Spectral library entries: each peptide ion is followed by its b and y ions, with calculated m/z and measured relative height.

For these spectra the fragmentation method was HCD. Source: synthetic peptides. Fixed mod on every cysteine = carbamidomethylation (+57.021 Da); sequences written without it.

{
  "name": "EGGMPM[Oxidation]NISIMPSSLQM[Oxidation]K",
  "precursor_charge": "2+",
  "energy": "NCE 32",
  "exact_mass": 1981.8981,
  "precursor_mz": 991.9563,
  "peakList": {"147.113": [5, "y1"],"244.093": [24, "b3"],"294.148": [15, "y2"],"375.133": [3, "b4"],"422.207": [13, "y3"],"535.291": [9, "y4"],"619.221": [4, "b6"],"622.323": [10, "y5"],"709.355": [5, "y6"],"733.264": [3, "b7"],"804.893": [39, "y14 2+"],"806.408": [100, "y7"],"846.348": [7, "b8"],"933.380": [3, "b9"],"937.448": [56, "y8"],"1046.464": [3, "b10"],"1050.532": [15, "y9"],"1137.564": [64, "y10"],"1177.505": [3, "b11"],"1250.648": [9, "y11"],"1364.691": [13, "y12"],"1608.779": [7, "y14"]}
}

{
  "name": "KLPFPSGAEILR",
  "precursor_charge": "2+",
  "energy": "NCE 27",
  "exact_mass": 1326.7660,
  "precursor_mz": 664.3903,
  "peakList": {"175.119": [3, "y1"],"242.186": [18, "b2"],"288.203": [1, "y2"],"339.239": [1, "b3"],"401.287": [2, "y3"],"421.740": [54, "y8 2+"],"486.307": [5, "b4"],"495.274": [11, "y9 2+"],"530.330": [1, "y4"],"543.801": [81, "y10 2+"],"577.334": [1, "b11 2+"],"600.343": [30, "y11 2+"],"601.367": [1, "y5"],"658.388": [5, "y6"],"670.392": [1, "b6"],"745.420": [6, "y7"],"798.451": [1, "b8"],"842.473": [100, "y8"],"927.493": [1, "b9"],"989.541": [9, "y9"],"1040.578": [1, "b10"],"1086.594": [77, "y10"],"1153.662": [1, "b11"],"1199.678": [5, "y11"]}
}

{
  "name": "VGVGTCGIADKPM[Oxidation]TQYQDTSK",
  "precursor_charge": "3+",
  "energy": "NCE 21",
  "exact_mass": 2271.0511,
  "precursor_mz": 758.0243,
  "peakList": {"147.113": [3, "y1"],"157.097": [17, "b2"],"234.145": [4, "y2"],"256.166": [33, "b3"],"313.187": [19, "b4"],"335.193": [15, "y3"],"414.235": [18, "b5"],"450.219": [3, "y4"],"485.727": [1, "y8 2+"],"574.265": [13, "b6"],"578.278": [3, "y5"],"607.772": [24, "y10 2+"],"631.287": [4, "b7"],"651.813": [3, "b13 2+"],"671.819": [22, "y11 2+"],"729.332": [27, "y12 2+"],"741.341": [9, "y6"],"744.371": [22, "b8"],"764.851": [100, "y13 2+"],"766.366": [7, "b15 2+"],"815.408": [5, "b9"],"821.393": [16, "y14 2+"],"847.897": [1, "b16 2+"],"849.904": [84, "y15 2+"],"869.400": [2, "y7"],"929.919": [71, "y16 2+"],"930.435": [67, "b10"],"969.440": [5, "b18 2+"],"970.448": [5, "y8"],"980.443": [28, "y17 2+"],"1008.954": [89, "y18 2+"],"1019.964": [2, "b19 2+"],"1058.488": [9, "y19 2+"],"1063.480": [1, "b20 2+"],"1086.999": [12, "y20 2+"],"1214.536": [4, "y10"]}
}

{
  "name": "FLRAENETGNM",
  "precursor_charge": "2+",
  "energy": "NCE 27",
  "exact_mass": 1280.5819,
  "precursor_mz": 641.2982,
  "peakList": {"150.058": [33, "y1"],"261.160": [9, "b2"],"264.101": [33, "y2"],"321.123": [10, "y3"],"417.261": [12, "b3"],"422.170": [9, "y4"],"430.717": [13, "b7 2+"],"481.241": [24, "b8 2+"],"509.751": [10, "b9 2+"],"566.773": [20, "b10 2+"],"567.764": [20, "y10 2+"],"617.341": [24, "b5"],"731.383": [25, "b6"],"860.426": [97, "b7"],"961.474": [83, "b8"],"1018.495": [100, "b9"],"1021.437": [9, "y9"],"1132.538": [49, "b10"],"1134.521": [38, "y10"]}
}

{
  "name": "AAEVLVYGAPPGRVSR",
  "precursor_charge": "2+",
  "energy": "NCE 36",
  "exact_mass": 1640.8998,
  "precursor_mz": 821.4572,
  "peakList": {"143.081": [19, "b2"],"175.119": [58, "y1"],"272.124": [100, "b3"],"371.193": [72, "b4"],"484.277": [38, "b5"],"636.365": [16, "y12 2+"],"685.899": [13, "y13 2+"],"768.448": [32, "y7"],"896.506": [32, "y9"],"1059.569": [35, "y10"],"1158.638": [17, "y11"],"1271.722": [13, "y12"]}
}

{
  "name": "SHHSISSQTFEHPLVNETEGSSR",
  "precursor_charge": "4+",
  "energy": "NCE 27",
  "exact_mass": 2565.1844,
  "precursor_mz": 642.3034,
  "peakList": {"175.119": [4, "y1"],"225.098": [24, "b2"],"262.151": [3, "y2"],"318.651": [8, "y6 2+"],"325.156": [10, "b6 2+"],"349.183": [9, "y3"],"362.157": [8, "b3"],"368.672": [3, "b7 2+"],"406.204": [100, "y4"],"432.702": [15, "b8 2+"],"440.194": [3, "y8 2+"],"449.189": [5, "b4"],"483.225": [15, "b9 2+"],"530.255": [3, "b14 3+"],"535.247": [90, "y5"],"562.273": [10, "b5"],"594.796": [3, "y11 2+"],"601.292": [4, "b16 3+"],"621.281": [4, "b11 2+"],"636.295": [66, "y6"],"644.306": [3, "b17 3+"],"663.326": [13, "y12 2+"],"689.810": [12, "b12 2+"],"727.847": [4, "y13 2+"],"765.337": [9, "y7"],"781.372": [4, "y21 3+"],"794.879": [20, "b14 2+"],"801.381": [9, "y14 2+"],"844.413": [44, "b15 2+"],"851.905": [20, "y15 2+"],"864.396": [9, "b8"],"879.380": [10, "y8"],"901.434": [41, "b16 2+"],"959.451": [3, "y17 2+"],"965.956": [30, "b17 2+"],"1016.480": [5, "b18 2+"],"1188.585": [9, "y11"]}
}

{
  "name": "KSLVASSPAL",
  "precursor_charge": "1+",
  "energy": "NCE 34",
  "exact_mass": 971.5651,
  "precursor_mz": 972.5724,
  "peakList": {"216.134": [11, "b2"],"300.192": [94, "y3"],"329.218": [12, "b3"],"387.224": [16, "y4"],"428.287": [42, "b4"],"499.324": [42, "b5"],"586.356": [40, "b6"],"673.388": [100, "b7"],"841.478": [22, "b9"]}
}

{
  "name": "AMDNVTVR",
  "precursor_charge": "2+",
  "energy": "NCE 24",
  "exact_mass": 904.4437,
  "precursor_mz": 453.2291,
  "peakList": {"175.119": [6, "y1"],"203.085": [19, "b2"],"274.187": [4, "y2"],"318.112": [6, "b3"],"352.190": [1, "y6 2+"],"375.235": [29, "y3"],"417.711": [9, "y7 2+"],"432.155": [2, "b4"],"474.303": [10, "y4"],"531.223": [3, "b5"],"588.346": [20, "y5"],"632.271": [1, "b6"],"703.373": [100, "y6"],"731.339": [1, "b7"],"834.414": [5, "y7"]}
}

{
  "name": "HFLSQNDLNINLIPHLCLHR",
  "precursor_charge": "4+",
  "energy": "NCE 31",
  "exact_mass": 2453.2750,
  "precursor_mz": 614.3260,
  "peakList": {"175.119": [13, "y1"],"285.135": [17, "b2"],"398.219": [13, "b3"],"418.221": [15, "y6 2+"],"421.693": [16, "b7 2+"],"466.748": [64, "y7 2+"],"485.251": [5, "b4"],"523.290": [5, "y8 2+"],"579.832": [5, "y9 2+"],"585.293": [5, "y4"],"613.309": [15, "b5"],"636.853": [7, "y10 2+"],"693.395": [14, "y11 2+"],"698.377": [16, "y5"],"727.352": [7, "b6"],"750.417": [18, "y12 2+"],"806.959": [5, "y13 2+"],"842.379": [44, "b7"],"932.488": [100, "y7"],"955.463": [5, "b8"],"1045.572": [6, "y8"],"1069.506": [17, "b9"]}
}

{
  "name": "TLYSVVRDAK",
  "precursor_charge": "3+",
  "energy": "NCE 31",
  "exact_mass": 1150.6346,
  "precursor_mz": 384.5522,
  "peakList": {"147.113": [21, "y1"],"215.139": [17, "b2"],"218.150": [45, "y2"],"333.177": [2, "y3"],"344.211": [3, "y6 2+"],"387.727": [13, "y7 2+"],"469.259": [21, "y8 2+"],"489.278": [11, "y4"],"588.346": [36, "y5"],"687.415": [47, "y6"],"774.447": [100, "y7"],"937.510": [8, "y8"]}
}

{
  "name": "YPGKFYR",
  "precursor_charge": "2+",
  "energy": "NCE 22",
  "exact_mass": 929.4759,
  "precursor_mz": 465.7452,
  "peakList": {"175.119": [2, "y1"],"261.123": [8, "b2"],"307.176": [1, "y4 2+"],"318.145": [1, "b3"],"335.687": [10, "y5 2+"],"338.182": [1, "y2"],"384.214": [100, "y6 2+"],"446.240": [3, "b4"],"485.251": [10, "y3"],"593.308": [1, "b5"],"613.346": [3, "y4"],"670.367": [29, "y5"],"756.372": [1, "b6"],"767.420": [15, "y6"]}
}